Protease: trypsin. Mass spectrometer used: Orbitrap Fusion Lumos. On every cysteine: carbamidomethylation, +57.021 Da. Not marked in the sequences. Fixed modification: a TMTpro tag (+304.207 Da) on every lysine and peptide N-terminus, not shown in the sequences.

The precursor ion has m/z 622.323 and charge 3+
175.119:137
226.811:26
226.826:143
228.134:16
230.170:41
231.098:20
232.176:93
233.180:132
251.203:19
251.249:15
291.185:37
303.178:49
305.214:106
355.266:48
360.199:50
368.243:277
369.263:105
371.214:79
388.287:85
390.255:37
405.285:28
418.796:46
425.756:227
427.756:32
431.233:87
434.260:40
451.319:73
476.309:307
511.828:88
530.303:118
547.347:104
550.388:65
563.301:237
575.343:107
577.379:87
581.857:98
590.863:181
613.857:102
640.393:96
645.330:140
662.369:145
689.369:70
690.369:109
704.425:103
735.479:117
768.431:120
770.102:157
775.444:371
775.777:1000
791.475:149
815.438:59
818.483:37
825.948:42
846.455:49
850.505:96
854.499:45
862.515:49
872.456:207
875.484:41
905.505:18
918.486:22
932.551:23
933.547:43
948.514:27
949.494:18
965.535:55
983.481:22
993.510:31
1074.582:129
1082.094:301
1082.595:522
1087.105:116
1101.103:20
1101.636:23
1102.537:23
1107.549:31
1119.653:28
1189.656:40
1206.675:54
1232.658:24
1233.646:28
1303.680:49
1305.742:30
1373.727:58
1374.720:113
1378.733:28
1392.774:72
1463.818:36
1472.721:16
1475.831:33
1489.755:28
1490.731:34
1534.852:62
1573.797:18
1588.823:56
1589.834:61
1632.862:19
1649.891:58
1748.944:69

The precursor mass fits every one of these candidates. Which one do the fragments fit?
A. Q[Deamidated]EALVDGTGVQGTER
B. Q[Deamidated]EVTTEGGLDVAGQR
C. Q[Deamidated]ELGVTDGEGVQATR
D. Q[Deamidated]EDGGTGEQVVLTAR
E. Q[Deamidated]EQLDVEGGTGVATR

Answer: B

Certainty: 99%
Fragment matches: y1 +R at 175.119, y2 +Q at 303.178, y3 +G at 360.199, y4 +A at 431.233, y5 +V at 530.303, y6 +D at 645.330, y8 +GL at 815.438, y9 +G at 872.456, y11 +TE at 1102.537, b1 +Q[Deamidated] at 434.260, b2 +E at 563.301, b3 +V at 662.369, b6 +TTE at 993.510, b8 +GG at 1107.549, y10-H2O at 983.481, b5-H2O at 846.455, whole tag at 305.214